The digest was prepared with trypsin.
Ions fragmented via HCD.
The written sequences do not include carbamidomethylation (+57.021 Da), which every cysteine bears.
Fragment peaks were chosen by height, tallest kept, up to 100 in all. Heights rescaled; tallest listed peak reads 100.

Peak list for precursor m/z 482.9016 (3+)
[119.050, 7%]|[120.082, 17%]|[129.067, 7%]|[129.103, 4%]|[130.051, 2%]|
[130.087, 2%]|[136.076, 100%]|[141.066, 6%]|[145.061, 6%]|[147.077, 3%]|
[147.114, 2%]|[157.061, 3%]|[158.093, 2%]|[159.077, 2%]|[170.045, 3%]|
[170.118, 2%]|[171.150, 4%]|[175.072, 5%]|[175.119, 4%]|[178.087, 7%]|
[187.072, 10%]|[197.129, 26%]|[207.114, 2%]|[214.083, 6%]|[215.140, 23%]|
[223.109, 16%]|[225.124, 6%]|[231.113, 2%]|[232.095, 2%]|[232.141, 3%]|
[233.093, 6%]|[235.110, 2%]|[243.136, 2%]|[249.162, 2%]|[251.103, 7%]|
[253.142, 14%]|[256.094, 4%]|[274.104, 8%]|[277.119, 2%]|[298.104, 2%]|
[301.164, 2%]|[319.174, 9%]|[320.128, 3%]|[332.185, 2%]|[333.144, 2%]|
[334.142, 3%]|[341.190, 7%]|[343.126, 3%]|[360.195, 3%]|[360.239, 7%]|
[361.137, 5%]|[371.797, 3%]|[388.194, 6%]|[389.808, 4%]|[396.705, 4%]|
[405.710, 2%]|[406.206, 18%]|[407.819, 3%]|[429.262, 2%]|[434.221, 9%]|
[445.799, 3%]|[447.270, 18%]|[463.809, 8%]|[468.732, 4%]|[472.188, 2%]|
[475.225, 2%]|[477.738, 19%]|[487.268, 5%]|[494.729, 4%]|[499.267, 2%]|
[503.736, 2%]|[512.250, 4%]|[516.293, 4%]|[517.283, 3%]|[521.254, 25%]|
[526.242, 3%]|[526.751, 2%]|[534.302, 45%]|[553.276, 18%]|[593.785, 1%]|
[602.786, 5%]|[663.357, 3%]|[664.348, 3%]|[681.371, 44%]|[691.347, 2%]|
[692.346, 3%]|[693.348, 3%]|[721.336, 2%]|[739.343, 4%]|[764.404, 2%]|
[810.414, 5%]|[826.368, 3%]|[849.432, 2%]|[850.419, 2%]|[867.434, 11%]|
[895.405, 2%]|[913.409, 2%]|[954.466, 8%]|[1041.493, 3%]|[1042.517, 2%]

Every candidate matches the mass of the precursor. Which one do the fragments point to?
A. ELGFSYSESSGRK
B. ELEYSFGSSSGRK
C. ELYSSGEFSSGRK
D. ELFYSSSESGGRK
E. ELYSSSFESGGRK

C (ELYSSGEFSSGRK). b and y ions with a match: 7 for A, 8 for B, 16 for C, 5 for D and 10 for E.

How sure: 99%
Labelled peaks: F immonium 120.082 | y1-H2O+ 129.103 | y1-NH3+ 130.087 | Y immonium 136.076 | int SG 145.061 | int SS-CO 147.077 | y1+ 147.114 | int SS-H2O 157.061 | int GE-CO 159.077 | int SS 175.072 | int GE 187.072 | int FS-CO 207.114 | int SSG-H2O 214.083 | a2+ 215.140 | int YS-CO 223.109 | b2-H2O+ 225.124 | int SSG 232.095 | int YS-H2O 233.093 | int FS 235.110 | b2+ 243.136 | int YS 251.103 | int SGE-H2O 256.094 | int SGE 274.104 | int EF 277.119 | int SGR 301.164 | y6-H2O++ 332.185 | int GEF 334.142 | y6++ 341.190 | y3+ 360.239 | int SSGE 361.137 | int SSGR 388.194 | y7-H2O++ 396.705 | y7++ 405.710 | y4-H2O+ 429.262 | y8++ 434.221 | y4+ 447.270 | y9-H2O++ 468.732 | b4-H2O+ 475.225 | y9++ 477.738 | y10-H2O++ 512.250 | y5-H2O+ 516.293 | y10++ 521.254 | y5+ 534.302 | y11-H2O++ 593.785 | y11++ 602.786 | y6-H2O+ 663.357 | y6-NH3+ 664.348 | y6+ 681.371 | y7+ 810.414 | y8-H2O+ 849.432 | y8+ 867.434 | y9+ 954.466 | y10+ 1041.493